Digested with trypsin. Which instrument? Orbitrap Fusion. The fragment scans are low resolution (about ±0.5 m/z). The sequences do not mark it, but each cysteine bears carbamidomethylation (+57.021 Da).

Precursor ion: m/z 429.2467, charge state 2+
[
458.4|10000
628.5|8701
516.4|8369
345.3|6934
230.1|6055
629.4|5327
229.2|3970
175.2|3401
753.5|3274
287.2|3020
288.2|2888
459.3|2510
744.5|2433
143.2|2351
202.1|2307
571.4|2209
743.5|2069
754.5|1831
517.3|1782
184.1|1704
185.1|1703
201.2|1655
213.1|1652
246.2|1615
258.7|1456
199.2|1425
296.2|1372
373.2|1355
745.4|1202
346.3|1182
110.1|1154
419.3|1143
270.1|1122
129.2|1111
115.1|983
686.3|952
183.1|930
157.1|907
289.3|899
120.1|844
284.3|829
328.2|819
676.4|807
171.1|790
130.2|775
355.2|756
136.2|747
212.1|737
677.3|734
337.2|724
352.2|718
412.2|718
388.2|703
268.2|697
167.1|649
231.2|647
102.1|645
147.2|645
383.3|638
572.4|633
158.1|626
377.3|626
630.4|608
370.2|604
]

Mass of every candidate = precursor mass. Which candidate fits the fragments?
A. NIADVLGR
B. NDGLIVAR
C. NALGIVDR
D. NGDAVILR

Candidate B.

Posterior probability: 99%
Annotated peaks:
- 157.1: y1-H2O+
- 175.2: y1+
- 202.1: a2+
- 212.1: b2-H2O+
- 213.1: b2-NH3+
- 230.1: b2+
- 246.2: y2+
- 270.1: b3-NH3+
- 287.2: b3+
- 328.2: y3-NH3+
- 345.3: y3+
- 383.3: b4-NH3+
- 458.4: y4+
- 459.3: y4+ isotope
- 571.4: y5+
- 572.4: y5+ isotope
- 628.5: y6+
- 743.5: y7+